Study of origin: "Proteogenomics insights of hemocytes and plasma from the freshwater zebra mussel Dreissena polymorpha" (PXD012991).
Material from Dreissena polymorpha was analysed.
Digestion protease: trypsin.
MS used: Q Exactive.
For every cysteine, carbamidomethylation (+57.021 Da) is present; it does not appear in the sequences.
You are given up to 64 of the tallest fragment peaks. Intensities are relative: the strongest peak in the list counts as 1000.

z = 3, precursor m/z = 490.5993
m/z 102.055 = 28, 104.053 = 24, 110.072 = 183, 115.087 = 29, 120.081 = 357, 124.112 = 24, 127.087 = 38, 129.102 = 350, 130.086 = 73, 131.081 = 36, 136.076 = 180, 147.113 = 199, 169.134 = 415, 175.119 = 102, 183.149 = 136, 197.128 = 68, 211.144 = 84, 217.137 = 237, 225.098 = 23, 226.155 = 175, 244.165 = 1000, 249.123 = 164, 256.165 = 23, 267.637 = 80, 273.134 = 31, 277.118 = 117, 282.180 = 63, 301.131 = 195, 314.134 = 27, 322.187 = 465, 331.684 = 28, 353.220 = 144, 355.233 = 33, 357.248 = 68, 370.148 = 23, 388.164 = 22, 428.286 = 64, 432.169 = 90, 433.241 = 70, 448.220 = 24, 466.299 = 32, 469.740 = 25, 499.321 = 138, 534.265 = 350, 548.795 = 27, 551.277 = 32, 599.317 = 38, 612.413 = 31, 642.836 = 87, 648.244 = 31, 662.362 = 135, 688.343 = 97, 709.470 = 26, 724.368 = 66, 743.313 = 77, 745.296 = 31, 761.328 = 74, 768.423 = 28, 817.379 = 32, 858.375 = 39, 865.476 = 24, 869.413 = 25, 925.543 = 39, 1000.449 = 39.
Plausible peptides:
1. LMYHSEPLAAIPK | secure
Elemental formula: C68H108N16O18S | Precursor mass error: +0.8 ppm | Backbone bonds with an ion: 8 of 12 | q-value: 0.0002 | Protein: Uncharacterized protein (DPMN_026635, A0A9D4LRI0) | Protein positions: 281-293 | Taxon: Dreissena polymorpha | Neutral mass: 1468.776 Da
Fragment matches:
147.113,y(1)
244.165,y(2)
357.248,y(3)
428.286,y(4)
499.321,y(5)
612.413,y(6)
709.470,y(7)
355.233,y(7)^2
925.543,y(9)
273.134,b(4)^2
761.328,b(6)
858.375,b(7)
129.102,y(1)-H2O
130.086,y(1)-NH3
226.155,y(2)-H2O
743.313,b(6)-H2O
217.137,a(2)
256.165,internal LAA
282.180,internal PLA
314.134,internal SEP
353.220,internal PLAA
370.148,internal YHS-H2O
388.164,internal YHS
432.169,internal MYH
466.299,internal PLAAI
102.055,immonium E
104.053,immonium M
110.072,immonium H
136.076,immonium Y